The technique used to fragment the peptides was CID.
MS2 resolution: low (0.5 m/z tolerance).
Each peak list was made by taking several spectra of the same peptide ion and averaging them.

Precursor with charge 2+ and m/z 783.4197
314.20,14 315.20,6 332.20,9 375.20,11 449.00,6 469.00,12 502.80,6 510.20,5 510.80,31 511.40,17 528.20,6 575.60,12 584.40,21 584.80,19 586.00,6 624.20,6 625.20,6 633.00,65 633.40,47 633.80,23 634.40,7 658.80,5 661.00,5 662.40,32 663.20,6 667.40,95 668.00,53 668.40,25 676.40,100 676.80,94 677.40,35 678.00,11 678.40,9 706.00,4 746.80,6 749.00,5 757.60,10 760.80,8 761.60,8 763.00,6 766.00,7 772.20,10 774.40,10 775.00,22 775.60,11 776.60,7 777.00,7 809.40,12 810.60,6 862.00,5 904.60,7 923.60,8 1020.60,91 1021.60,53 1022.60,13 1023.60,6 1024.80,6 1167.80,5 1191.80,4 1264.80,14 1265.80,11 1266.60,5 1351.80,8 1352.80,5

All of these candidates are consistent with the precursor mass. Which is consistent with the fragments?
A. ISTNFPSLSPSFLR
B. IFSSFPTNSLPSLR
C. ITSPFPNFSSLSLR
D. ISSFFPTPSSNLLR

C

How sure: very strong
Ions assigned:
y3 375.20
y6 662.40
y7 809.40
y8 923.60
y9 1020.60
y9 2+ 510.80
y10 1167.80
y10 2+ 584.40
y11 1264.80
y11 2+ 633.00
y12 1351.80
y12 2+ 676.40
b7 757.60
b8 904.60
b11 1191.80
b5-H2O 528.20
b6-H2O 625.20
y5 or y10-H2O 2+ 575.60
precursor-H2O 2+ 774.40
y7 M+1 810.60
y9 M+1 1021.60
y11 M+1 1265.80
y12 M+1 1352.80